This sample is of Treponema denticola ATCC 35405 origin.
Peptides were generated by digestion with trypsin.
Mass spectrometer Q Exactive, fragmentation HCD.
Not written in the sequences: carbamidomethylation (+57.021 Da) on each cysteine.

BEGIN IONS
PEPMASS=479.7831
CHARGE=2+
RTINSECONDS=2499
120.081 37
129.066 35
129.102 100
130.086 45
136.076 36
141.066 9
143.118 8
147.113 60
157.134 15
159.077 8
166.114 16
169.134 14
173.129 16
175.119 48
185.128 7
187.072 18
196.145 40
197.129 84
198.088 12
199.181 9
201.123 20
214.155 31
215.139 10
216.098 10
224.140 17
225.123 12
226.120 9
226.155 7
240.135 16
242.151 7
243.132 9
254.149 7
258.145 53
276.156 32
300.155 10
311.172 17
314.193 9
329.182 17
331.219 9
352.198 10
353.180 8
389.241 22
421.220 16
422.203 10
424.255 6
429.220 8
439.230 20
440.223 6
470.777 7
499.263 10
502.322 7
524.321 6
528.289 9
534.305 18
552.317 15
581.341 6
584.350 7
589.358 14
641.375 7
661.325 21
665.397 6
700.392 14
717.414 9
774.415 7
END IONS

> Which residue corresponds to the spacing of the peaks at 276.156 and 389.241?
The gap equals 113.085 and corresponds to leucine or isoleucine (L/I), which has a residue mass of 113.084.

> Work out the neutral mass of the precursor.
Using (m/z − 1.00728) × 2, the mass is 957.552 Da.

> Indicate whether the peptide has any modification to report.
No.

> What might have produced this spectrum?
QIQSIIEK
Certainty: 0.99

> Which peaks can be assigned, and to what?
y1: 147.113
y2: 276.156
y3: 389.241
y4: 502.322
y5: 589.358
y6: 717.414
b2: 242.151
y1-H2O: 129.102
y1-NH3: 130.086
y2-H2O: 258.145
y6-NH3: 700.392
b2-H2O: 224.140
b2-NH3: 225.123
b3-H2O: 352.198
b3-NH3: 353.180
b4-H2O: 439.230
b5-H2O: 552.317
b6-H2O: 665.397
a2: 214.155
p-H2O++: 470.777
internal IQS-H2O: 311.172
internal IQS: 329.182

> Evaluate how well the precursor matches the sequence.
The calculated m/z equals 479.7820; accordingly, the error equals +2.2 ppm.

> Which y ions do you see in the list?
y1, y2, y3, y4, y5 and y6.

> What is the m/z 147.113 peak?
m/z 147.113 is assigned as y1, that is, the last residue (K), charge 1+.